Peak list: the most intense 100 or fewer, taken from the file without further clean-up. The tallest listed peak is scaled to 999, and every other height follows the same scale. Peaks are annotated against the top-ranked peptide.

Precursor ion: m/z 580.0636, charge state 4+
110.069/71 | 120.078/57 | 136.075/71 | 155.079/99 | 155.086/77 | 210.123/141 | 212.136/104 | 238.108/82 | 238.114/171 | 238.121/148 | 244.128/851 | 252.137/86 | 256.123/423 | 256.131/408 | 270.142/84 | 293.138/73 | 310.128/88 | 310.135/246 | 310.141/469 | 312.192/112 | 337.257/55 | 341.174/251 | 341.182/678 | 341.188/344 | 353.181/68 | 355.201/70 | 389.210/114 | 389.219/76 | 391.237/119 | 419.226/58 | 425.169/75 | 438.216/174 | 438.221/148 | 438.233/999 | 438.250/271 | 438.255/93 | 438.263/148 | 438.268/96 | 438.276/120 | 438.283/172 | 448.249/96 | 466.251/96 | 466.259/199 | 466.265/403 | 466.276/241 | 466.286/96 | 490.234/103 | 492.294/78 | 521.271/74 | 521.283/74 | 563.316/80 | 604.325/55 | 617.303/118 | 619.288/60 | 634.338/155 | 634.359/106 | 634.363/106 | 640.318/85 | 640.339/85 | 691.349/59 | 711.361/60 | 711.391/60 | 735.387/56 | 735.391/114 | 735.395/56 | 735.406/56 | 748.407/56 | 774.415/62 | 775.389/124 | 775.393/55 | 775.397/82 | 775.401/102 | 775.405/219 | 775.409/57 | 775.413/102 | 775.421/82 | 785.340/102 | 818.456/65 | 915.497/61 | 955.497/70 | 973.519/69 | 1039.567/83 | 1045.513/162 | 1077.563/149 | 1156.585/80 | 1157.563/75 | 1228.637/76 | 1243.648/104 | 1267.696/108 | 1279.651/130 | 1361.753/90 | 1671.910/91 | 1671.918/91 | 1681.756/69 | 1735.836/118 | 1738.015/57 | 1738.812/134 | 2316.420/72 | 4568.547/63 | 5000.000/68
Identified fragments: 244.13 y2, 341.18 y3, 438.23 y4, 634.36 y6, 735.41 y7, 155.08 b2, 256.13 b3, 353.18 b4, 466.27 b5, 563.32 b6, 775.40 b8, 1228.64 b13, 238.12 b3-H2O, 448.25 b5-H2O, 955.50 b10-H2O, 438.27 a5, 252.14 internal PTA-H2O, 270.14 internal PTA, 310.14 internal PPD, 312.19 internal TPL, 355.20 internal PGTV, 391.24 internal PVPP
Interpretation: PGTPLPPDPTAPSPGTVTPVPPPQ
Assignment confidence: firm
Molecular formula: C106H165N25O33; Theoretical neutral mass: 2316.2002 Da; Precursor mass error: +10.8 ppm; Explained intensity: 38%; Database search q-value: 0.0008; Stretches of unproven order: P1-G2, P7-D8, P9-S13, P14-V17, P19-V20, P23-Q24

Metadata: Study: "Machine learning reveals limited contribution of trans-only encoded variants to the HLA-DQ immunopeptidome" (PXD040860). Sample source (organism): Homo sapiens. Experimental condition: run type: fraction series; strain: IHW09061; material: HLA-homozygous B lymphoblastoid cells; medium: RPMI with 15% fetal bovine serum and sodium pyruvate; extract: HLA-DQ-bound peptides (SPVL3 antibody affinity eluate); fraction: RP-HPLC fraction 21. Proteolytic digestion was not part of the sample preparation. Spectra from TripleTOF 5600.